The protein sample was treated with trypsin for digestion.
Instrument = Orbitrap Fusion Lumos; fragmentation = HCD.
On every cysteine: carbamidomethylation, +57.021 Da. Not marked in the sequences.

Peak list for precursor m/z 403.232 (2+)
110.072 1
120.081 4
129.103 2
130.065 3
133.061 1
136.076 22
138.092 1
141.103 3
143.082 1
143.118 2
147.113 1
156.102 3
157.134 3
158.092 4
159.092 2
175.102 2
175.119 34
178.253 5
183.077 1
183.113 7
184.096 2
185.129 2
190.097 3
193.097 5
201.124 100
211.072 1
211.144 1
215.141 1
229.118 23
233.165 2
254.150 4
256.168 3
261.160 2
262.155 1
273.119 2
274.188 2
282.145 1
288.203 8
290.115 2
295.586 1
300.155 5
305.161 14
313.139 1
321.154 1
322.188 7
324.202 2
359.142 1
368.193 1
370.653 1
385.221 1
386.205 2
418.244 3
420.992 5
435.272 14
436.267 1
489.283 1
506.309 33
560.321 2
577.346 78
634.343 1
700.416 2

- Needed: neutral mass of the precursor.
  A neutral mass of 804.449 Da follows from (m/z − 1.00728) × 2.

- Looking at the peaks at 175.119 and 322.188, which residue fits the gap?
  Gap 147.069: phenylalanine (F), residue mass 147.068.

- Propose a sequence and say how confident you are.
  DLAAIFR 0.98

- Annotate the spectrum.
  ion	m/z
immonium F	120.081
int(AA)	143.082
int(LA-CO)	157.134
y1-NH3	158.092
y1	175.119
int(LA)	185.129
a2	201.124
b2	229.118
int(IF-CO)	233.165
int(LAA)	256.168
int(IF)	261.160
b3-H2O	282.145
b3	300.155
y2-NH3	305.161
y2	322.188
y3-NH3	418.244
y3	435.272
y4-NH3	489.283
y4	506.309
y5-NH3	560.321
y5	577.346

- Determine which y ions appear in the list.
  y1, y2, y3, y4 and y5.

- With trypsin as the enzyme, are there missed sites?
  None.